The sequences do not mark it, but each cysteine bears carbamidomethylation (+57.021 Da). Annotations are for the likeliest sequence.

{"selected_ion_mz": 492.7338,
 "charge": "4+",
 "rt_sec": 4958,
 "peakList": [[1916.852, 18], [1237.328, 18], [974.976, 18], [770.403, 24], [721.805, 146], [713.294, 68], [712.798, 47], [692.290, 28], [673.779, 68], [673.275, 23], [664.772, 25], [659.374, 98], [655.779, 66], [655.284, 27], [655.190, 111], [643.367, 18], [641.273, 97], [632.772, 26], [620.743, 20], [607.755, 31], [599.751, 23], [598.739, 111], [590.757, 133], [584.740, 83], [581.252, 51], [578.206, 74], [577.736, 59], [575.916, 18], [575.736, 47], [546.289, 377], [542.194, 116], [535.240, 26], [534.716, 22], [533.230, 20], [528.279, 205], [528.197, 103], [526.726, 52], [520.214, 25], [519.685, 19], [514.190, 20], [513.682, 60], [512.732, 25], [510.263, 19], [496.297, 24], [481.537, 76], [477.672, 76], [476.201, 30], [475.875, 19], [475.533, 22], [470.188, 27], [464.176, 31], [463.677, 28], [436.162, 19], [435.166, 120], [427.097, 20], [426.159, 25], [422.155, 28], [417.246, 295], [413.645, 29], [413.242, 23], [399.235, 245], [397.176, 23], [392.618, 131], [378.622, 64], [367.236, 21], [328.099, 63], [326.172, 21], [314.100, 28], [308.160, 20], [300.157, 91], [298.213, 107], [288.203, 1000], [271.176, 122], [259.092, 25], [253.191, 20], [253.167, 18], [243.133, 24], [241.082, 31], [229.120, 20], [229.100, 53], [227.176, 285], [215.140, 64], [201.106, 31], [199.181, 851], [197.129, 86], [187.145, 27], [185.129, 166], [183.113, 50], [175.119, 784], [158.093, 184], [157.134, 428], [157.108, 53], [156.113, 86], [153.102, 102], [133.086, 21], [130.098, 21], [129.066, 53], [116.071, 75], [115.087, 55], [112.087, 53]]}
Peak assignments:
imm(R-NH3) 112.087
y1-H2O 157.108
int(LA-CO) 157.134
y1-NH3 158.093
y1 175.119
int(LA) 185.129
a2 199.181
int(PM-CO) 201.106
int(EI-CO) 215.140
b2 227.176
int(PM) 229.100
int(LD) 229.120
int(EE-H2O) 241.082
int(EI) 243.133
int(EE) 259.092
y2-NH3 271.176
y2 288.203
b3 298.213
int(ALD) 300.157
int(LDP) 326.172
y3-H2O 399.235
int(LALD) 413.242
y3 417.246
int(ME[+37.9469]Q) 427.097
y4-H2O 528.279
y8-H2O²⁺ 533.230
y4 546.289
y9²⁺ 607.755
int(PMME[+37.9469]Q) 655.190
y5 659.374
y10²⁺ 673.275
y11-H2O²⁺ 712.798
y11-NH3²⁺ 713.294
y11²⁺ 721.805
y6-H2O 770.403
Best hit: LLALDPMMEQEIEEIR, carrying a calcium ion in place of two protons (+37.947 Da) at an undetermined site 0.90
Organism: Homo sapiens

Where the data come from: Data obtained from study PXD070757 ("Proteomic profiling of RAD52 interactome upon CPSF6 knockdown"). The specimen is from Homo sapiens. Cells lysed in HEPES/Triton buffer, anti-FLAG M2 agarose immunoprecipitation, SDS elution, short SDS-PAGE run, in-gel trypsin digestion, nanoLC-MS/MS on Q Exactive. Recorded for this sample: strain: HEK293T; material: cells; genotype: control shRNA; extract: anti-FLAG immunoprecipitation. enzyme=trypsin. Instrument: Q Exactive, HCD.